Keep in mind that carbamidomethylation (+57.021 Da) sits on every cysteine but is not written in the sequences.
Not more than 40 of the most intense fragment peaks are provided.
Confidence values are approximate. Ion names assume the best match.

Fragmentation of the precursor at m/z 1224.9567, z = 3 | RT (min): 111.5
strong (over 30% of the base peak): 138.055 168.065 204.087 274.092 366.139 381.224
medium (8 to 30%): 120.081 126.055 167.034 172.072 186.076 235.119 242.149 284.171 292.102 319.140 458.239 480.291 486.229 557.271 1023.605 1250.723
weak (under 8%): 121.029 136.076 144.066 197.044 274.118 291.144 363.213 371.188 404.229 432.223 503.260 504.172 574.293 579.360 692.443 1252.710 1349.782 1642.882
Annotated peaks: 284.171 (y_2); 381.224 (y_3); 480.291 (y_4); 579.360 (y_5); 692.443 (y_6); 1023.605 (y_9); 1250.723 (y_12); 1349.782 (y_13); 172.072 (b_2); 319.140 (b_3); 432.223 (b_4); 503.260 (b_5); 574.293 (b_6); 363.213 (y_3-H2O); 486.229 (b_5-NH3); 557.271 (b_6-NH3); 291.144 (a_3); 404.229 (a_4); 504.172 (internal-LDCD); 120.081 (immonium F); 136.076 (immonium Y)
Best match: GNFLAANDQELDCDILQLEYVGGISMLIVVPHK isolated at M+1 (good, 90%)
Modifications: only the fixed ones | Bonds covered: 13 of 32 | From protein: Heparin cofactor 2 (SERPIND1, P05546) | Taxon: Homo sapiens | Measured neutral mass: 3671.848 Da (M+1 peak)

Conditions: Species: Homo sapiens. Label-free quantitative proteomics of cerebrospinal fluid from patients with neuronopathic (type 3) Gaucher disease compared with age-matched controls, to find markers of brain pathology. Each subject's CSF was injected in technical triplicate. The experiment used HCD for fragmentation.